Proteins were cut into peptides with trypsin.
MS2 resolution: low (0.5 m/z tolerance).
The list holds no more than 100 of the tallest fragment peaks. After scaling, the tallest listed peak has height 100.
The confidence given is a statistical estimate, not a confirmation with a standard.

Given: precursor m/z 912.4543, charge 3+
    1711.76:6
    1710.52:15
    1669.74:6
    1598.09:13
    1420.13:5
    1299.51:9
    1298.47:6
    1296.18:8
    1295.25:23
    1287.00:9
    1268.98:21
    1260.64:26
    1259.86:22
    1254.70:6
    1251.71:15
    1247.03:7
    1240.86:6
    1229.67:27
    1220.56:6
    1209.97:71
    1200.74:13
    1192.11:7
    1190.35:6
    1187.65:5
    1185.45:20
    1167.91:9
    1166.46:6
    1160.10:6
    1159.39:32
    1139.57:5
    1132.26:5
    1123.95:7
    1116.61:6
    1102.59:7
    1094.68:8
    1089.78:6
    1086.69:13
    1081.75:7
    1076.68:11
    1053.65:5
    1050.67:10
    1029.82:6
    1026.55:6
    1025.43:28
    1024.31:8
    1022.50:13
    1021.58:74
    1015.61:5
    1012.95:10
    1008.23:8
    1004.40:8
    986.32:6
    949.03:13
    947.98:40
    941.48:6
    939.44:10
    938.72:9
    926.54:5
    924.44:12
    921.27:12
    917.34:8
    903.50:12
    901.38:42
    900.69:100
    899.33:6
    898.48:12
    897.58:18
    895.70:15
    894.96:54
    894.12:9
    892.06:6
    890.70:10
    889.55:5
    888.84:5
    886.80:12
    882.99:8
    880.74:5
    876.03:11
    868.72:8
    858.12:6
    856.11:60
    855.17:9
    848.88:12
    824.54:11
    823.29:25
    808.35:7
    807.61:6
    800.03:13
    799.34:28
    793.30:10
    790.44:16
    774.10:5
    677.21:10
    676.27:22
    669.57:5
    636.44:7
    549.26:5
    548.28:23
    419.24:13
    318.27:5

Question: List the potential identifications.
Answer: AQGDYTTALTYLADLLTTFQETGNK
Reliability: very strong, 99%

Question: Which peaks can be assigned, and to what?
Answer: y3 at 318.27; y4 at 419.24; y5 at 548.28; y5 iso1 at 549.26; y6 at 676.27; y6 iso1 at 677.21; b15-H2O^2 or b8-H2O at 790.44; b15^2 at 799.34; b8 at 808.35; y7 at 823.29; b16^2 at 856.11; b17-H2O^2 at 897.58; b9 at 921.27; y8 at 924.44; b18-H2O^2 at 947.98; b10-H2O at 1004.40; b19-H2O^2 at 1021.58; y9 at 1025.43; y9 iso1 at 1026.55; y19^2 at 1050.67; b20^2 at 1094.68; b21^2 at 1159.39; b11 at 1185.45; b22-H2O^2 at 1200.74; b22^2 at 1209.97; y11 at 1251.71; y23^2 at 1268.98; b24^2 at 1295.25; b12 at 1298.47

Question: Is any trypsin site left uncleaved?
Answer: None.

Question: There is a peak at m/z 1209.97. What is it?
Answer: Peak m/z 1209.97 -> b22^2: the first 22 residues (AQGDYTTALTYLADLLTTFQET), charge 2+.